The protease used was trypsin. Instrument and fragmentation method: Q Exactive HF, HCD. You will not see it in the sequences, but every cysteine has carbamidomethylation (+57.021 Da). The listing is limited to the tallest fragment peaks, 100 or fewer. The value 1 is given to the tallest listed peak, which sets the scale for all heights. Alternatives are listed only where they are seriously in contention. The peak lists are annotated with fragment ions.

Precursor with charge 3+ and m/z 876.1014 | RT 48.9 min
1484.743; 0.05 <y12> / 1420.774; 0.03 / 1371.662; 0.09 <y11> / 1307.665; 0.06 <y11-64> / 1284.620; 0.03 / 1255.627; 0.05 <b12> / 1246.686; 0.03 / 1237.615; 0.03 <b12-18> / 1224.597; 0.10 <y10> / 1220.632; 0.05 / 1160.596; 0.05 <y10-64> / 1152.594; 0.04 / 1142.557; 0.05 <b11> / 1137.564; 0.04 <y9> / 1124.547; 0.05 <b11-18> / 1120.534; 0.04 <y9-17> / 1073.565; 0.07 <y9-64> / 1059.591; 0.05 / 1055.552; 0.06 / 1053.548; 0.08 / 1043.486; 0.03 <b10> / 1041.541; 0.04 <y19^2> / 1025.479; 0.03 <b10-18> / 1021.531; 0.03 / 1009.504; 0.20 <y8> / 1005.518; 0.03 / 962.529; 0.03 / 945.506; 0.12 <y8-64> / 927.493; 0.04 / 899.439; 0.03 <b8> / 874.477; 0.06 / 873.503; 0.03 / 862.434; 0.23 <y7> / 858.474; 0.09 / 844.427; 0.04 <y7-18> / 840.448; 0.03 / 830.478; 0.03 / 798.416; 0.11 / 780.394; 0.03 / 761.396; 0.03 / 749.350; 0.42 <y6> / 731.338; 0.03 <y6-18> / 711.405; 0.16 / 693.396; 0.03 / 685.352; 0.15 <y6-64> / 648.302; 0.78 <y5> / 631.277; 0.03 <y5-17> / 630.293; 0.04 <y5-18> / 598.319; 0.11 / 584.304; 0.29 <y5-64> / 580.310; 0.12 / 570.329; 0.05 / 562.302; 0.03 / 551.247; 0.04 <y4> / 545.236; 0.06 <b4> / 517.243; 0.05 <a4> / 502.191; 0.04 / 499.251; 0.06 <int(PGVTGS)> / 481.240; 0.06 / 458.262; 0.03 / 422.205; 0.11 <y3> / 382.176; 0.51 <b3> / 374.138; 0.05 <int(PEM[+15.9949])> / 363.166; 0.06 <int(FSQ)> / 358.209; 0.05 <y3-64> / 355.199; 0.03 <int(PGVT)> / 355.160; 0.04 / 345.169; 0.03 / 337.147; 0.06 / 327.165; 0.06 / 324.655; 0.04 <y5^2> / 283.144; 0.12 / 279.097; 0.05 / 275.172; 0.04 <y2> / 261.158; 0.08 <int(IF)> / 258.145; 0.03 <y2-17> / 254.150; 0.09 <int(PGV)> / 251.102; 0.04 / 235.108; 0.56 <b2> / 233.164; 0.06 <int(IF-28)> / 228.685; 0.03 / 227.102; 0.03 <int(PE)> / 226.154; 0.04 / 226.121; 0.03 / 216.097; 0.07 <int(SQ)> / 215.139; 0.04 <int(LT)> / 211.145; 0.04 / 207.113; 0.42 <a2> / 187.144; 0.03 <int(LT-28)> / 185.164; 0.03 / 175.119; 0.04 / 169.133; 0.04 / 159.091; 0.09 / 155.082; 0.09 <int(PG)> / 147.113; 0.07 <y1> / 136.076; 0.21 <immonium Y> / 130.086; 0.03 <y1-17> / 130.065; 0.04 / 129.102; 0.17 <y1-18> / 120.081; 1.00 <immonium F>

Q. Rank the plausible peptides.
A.
#1 SFFYPGVTGSVIFSQFLTPEM[+15.9949]QK (0.99)